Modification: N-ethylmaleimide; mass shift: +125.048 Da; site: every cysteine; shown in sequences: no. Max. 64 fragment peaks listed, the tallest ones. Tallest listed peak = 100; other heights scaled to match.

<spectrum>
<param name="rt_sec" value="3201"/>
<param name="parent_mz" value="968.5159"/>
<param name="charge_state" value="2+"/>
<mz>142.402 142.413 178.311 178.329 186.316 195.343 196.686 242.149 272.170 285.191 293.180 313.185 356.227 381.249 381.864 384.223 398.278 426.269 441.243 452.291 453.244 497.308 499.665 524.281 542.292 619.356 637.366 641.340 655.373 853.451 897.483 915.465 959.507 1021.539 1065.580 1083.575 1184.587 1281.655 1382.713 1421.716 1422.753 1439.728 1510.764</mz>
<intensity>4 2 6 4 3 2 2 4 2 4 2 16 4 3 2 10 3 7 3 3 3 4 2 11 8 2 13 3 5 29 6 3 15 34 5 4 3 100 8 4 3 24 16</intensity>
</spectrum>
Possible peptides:
1) IGAAIAGTPYPAPPASQTPR, 0.99
Monoisotopic mass: 1935.0214 Da; Mass error: -2.1 ppm; Backbone bonds with an ion: 10 of 19; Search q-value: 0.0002; Order not shown by the fragments: I1-A3, P11-A12, P13-T18, P19-R20
Fragment matches:
m/z 242.149: b3
m/z 272.170: y2
m/z 285.191: a4
m/z 313.185: b4
m/z 398.278: a5
m/z 426.269: b5
m/z 497.308: b6
m/z 637.366: b8-H2O
m/z 641.340: y12²⁺
m/z 655.373: b8
m/z 853.451: y8
m/z 897.483: b10-H2O
m/z 959.507: parent-H2O²⁺
m/z 1021.539: y10
m/z 1065.580: b12-H2O
m/z 1083.575: b12
m/z 1184.587: y11
m/z 1281.655: y12
m/z 1382.713: y13
m/z 1421.716: y14-H2O
m/z 1439.728: y14
m/z 1510.764: y15

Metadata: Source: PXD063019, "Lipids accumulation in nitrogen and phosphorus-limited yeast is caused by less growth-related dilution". Species in the dataset: Yarrowia lipolytica and Rhodotorula toruloides. Experimental condition: strain: IFO0880; material: cells; method: label-free data-dependent acquisition, Orbitrap Fusion Lumos. Proteolysis was carried out with trypsin. The peptide ions were fragmented by HCD.